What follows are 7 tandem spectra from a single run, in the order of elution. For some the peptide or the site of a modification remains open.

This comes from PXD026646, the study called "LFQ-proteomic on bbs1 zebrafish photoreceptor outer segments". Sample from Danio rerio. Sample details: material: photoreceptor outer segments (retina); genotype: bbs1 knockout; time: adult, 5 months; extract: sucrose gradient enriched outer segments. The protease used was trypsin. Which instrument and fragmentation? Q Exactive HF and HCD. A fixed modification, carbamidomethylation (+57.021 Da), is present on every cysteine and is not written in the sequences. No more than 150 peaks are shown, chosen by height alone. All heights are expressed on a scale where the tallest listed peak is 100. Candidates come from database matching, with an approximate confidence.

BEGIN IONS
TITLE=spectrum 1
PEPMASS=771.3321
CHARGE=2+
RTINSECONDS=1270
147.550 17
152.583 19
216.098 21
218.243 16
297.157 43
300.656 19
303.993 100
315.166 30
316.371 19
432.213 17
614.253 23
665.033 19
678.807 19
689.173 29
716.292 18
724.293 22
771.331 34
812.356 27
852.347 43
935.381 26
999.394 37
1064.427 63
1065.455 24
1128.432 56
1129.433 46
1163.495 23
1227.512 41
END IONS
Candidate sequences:
1. AGSVVEM(ox)QGDEM(ox)TR [probable, 90%]
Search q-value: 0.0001
Measured neutral mass: 1540.650 Da
Marked peaks: b3 (216.10), b4-H2O (297.16), b4 (315.17), y10++ (614.25), y6 (724.29), prec++ (771.33), y7 (852.35), y8 (999.39), y9-CH4SO (1064.43), y9 (1128.43), y9 isotope (1129.43), y10-CH4SO (1163.50)

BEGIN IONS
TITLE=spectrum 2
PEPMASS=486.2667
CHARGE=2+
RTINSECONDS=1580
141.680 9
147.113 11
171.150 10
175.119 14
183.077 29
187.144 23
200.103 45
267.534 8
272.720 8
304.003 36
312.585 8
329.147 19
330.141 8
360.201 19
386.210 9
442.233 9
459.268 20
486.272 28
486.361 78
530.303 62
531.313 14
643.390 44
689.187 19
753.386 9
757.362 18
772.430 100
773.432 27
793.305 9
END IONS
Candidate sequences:
1. AQELAVANR [confident, 99%]
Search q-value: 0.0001
Measured neutral mass: 970.519 Da
Marked peaks: y1 (175.12), b2-NH3 (183.08), b2 (200.10), b3 (329.15), y3 (360.20), b4 (442.23), y4 (459.27), y5 (530.30), y6 (643.39), y7 (772.43), y7 isotope (773.43)

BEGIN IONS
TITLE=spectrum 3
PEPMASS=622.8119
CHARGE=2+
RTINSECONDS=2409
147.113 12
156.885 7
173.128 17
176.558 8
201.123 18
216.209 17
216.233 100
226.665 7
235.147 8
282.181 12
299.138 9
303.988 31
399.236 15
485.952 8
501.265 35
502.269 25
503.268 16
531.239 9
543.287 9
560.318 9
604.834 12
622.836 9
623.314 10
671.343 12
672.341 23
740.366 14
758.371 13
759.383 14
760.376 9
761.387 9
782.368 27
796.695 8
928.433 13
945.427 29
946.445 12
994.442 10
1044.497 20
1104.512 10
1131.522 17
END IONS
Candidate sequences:
1. ISVYYNEATGK [confident, 99%]
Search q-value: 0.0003
Measured neutral mass: 1243.609 Da
Marked peaks: y1 (147.11), a2 (173.13), b2 (201.12), b3-H2O (282.18), b6 (740.37), y7 (782.37), y8 (945.43), y9 (1044.50), y10 (1131.52)
Likely also present: RLESGQSIDDLM(ox)PEQK, charge 3, m/z 621.30; its peaks: b3 (399.24), y4 (501.27), b5 (543.29), b6 (671.34), y6 (761.39)

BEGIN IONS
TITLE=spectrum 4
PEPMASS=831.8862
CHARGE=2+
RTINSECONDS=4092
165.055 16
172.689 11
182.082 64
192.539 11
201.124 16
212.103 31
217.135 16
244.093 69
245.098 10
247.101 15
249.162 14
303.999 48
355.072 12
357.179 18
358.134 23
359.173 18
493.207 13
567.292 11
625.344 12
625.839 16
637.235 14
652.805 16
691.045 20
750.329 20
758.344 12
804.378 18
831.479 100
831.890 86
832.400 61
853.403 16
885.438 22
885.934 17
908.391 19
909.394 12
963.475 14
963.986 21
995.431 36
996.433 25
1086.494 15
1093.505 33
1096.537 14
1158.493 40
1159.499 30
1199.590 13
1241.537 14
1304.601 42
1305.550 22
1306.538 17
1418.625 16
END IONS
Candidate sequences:
1. FPNPNPFVEEDTEK [probable, 90%]
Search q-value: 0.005
Measured neutral mass: 1661.758 Da
Marked peaks: a2 (217.14), b3 (359.17), y11++ (652.81), y6 (750.33), y13++ (758.34), prec++ (831.89), y9 (1093.51), y11 (1304.60), y12 (1418.63)

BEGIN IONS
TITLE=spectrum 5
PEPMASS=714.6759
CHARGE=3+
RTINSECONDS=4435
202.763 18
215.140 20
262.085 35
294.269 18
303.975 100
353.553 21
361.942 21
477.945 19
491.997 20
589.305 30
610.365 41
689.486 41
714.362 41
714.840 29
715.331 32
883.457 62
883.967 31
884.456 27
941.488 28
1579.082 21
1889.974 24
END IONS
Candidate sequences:
1. NM(ox)DPLNDNVATLLHQSTDK [possible, 60%]
Measured neutral mass: 2141.006 Da
Marked peaks: b2 (262.09), y16+++ (589.31), y16++ (883.46), y8 (941.49)

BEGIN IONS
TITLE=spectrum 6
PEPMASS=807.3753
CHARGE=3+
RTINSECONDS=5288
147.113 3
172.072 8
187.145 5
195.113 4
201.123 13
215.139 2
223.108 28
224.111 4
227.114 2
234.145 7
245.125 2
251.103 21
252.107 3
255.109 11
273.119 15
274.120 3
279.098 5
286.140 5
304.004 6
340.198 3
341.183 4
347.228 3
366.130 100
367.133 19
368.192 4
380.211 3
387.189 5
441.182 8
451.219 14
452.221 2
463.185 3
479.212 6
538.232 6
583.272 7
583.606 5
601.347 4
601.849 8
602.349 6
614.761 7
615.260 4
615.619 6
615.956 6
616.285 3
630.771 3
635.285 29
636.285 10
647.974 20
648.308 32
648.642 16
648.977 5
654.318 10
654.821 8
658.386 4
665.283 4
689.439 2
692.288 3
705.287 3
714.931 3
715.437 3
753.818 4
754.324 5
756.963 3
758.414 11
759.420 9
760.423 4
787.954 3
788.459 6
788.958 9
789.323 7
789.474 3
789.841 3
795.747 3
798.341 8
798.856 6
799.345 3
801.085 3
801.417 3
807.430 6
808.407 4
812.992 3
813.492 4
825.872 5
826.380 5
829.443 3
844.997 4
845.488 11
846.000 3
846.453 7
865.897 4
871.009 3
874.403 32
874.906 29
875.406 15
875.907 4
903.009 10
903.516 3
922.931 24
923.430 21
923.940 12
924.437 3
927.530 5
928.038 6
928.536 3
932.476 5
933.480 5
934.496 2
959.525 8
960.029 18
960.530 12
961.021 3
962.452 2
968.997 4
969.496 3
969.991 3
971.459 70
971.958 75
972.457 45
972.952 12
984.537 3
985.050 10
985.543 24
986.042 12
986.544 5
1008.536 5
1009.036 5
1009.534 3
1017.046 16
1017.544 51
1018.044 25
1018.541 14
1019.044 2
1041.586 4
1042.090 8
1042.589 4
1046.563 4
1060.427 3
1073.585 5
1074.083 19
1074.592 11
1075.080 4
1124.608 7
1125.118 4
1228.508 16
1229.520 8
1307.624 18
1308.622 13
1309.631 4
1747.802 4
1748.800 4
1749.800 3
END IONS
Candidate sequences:
1. SYDIPPPPMDPEHDFYTAISK [confident, 99%]
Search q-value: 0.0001
Measured neutral mass: 2419.104 Da
Marked peaks: y1 (147.11), y4-NH3++ (201.12), a2 (223.11), a2 isotope (224.11), y2 (234.15), b2 (251.10), b2 isotope (252.11), y3 (347.23), b3 (366.13), b3 isotope (367.13), internal-PPMD (441.18), a4 (451.22), a4 isotope (452.22), b4 (479.21), internal-PPPMD (538.23), internal-PPPPMD (635.29), internal-PPPPMD isotope (636.29), y11++ (654.32), y11++ isotope (654.82), internal-PEHDFY (789.32), y14++ (825.87), y14++ isotope (826.38), y7 (829.44), y15-NH3++ (865.90), y15++ (874.40), y15++ isotope (874.91), y15++ 2nd isotope (875.41), y15++ 3rd isotope (875.91), y16++ (922.93), y16++ isotope (923.43), y16++ 2nd isotope (923.94), y16++ 3rd isotope (924.44), y17-H2O++ (962.45), y17++ (971.46), y17++ isotope (971.96), y17++ 2nd isotope (972.46), y17++ 3rd isotope (972.95), y11 (1307.62), y11 isotope (1308.62), y11 2nd isotope (1309.63), y15 (1747.80), y15 isotope (1748.80), y15 2nd isotope (1749.80)

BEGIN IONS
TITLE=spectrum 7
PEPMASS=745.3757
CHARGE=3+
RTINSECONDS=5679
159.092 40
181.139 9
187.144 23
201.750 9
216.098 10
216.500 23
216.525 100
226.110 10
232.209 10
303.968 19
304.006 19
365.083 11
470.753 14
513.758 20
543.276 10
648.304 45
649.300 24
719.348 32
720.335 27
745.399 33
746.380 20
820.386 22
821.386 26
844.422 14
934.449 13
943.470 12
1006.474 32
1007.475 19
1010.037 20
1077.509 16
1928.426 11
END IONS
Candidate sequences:
1. VSDQLETAVTLAWTAGSNNTR [probable, 90%]
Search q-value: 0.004
Measured neutral mass: 2233.105 Da
Marked peaks: imm W (159.09), internal-AGS (216.10), b5 (543.28), y6 (648.30), y7 (719.35), y8 (820.39), b9 (943.47), y9 (1006.47), y9 isotope (1007.48), y10 (1077.51)